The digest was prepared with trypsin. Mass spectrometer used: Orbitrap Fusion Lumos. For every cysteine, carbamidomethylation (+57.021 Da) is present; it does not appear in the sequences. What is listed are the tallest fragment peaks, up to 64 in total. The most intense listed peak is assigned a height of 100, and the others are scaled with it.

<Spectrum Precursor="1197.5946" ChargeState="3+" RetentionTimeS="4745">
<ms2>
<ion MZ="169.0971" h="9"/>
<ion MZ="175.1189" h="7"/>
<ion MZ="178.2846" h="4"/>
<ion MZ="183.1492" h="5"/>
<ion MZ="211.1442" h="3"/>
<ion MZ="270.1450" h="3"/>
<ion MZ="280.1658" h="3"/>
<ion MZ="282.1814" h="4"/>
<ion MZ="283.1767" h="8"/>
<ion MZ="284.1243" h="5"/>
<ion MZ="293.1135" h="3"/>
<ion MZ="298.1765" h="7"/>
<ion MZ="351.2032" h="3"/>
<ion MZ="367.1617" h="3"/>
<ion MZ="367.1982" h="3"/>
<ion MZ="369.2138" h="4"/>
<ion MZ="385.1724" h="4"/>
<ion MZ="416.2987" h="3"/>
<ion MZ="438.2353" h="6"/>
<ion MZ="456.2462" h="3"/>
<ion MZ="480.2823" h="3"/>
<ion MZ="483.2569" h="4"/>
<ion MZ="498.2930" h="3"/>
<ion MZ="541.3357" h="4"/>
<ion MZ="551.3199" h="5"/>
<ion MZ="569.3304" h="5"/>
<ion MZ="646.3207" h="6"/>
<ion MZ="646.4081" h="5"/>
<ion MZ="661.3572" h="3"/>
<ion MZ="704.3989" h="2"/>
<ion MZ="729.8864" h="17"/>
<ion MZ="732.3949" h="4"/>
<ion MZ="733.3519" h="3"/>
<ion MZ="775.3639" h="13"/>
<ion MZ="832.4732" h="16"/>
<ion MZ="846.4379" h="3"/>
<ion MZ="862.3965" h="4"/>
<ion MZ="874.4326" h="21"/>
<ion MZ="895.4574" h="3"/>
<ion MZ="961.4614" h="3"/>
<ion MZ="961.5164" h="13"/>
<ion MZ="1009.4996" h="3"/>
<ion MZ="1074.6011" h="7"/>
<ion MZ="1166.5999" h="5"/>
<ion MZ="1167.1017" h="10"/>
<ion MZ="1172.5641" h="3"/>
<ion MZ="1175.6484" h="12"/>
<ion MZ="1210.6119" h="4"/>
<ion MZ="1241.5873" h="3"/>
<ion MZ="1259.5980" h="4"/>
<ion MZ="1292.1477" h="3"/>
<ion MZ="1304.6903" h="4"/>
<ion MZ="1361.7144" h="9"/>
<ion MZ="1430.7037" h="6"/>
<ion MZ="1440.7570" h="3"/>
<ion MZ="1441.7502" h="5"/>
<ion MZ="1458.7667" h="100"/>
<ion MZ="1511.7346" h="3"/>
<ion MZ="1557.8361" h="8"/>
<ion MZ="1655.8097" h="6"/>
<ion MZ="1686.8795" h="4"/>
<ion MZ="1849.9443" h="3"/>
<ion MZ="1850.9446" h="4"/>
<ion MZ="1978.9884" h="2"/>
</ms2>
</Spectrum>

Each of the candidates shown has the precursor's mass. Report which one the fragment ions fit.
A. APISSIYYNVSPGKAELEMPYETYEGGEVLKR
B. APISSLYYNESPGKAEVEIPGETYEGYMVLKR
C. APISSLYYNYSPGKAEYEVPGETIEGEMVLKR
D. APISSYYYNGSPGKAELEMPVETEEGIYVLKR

C, sequence APISSLYYNYSPGKAEYEVPGETIEGEMVLKR. b and y ions that find a matching peak: 11 for A, 12 for B, 27 for C and 6 for D.

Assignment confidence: very high
Ion assignments: 169.0971: b2, 175.1189: y1, 183.1492: internal PI-CO, 211.1442: internal PI, 280.1658: internal PIS-H2O, 282.1814: b3, 283.1767: internal PGK, 284.1243: internal PGE, 293.1135: internal EY, 298.1765: internal PIS, 351.2032: b4-H2O, 369.2138: b4, 385.1724: internal PGET, 416.2987: y3, 438.2353: b5-H2O, 456.2462: b5, 483.2569: internal PGKAE, 498.2930: internal PISSL, 541.3357: a6, 551.3199: b6-H2O, 569.3304: b6, 646.3207: internal PGKAEY, 646.4081: y5, 661.3572: internal PISSLY, 704.3989: a7, 729.8864: y13^2+, 732.3949: b7, 832.4732: y7, 895.4574: b8, 961.5164: y8, 1009.4996: b9, 1074.6011: y9, 1166.5999: y21^2+, 1167.1017: y21^2+ isotope, 1172.5641: b10, 1175.6484: y10, 1241.5873: b11-H2O, 1259.5980: b11, 1304.6903: y11, 1361.7144: y12, 1440.7570: y13-H2O, 1441.7502: y13-NH3, 1458.7667: y13, 1511.7346: y26^2+, 1557.8361: y14, 1686.8795: y15, 1849.9443: y16, 1850.9446: y16 isotope, 1978.9884: y17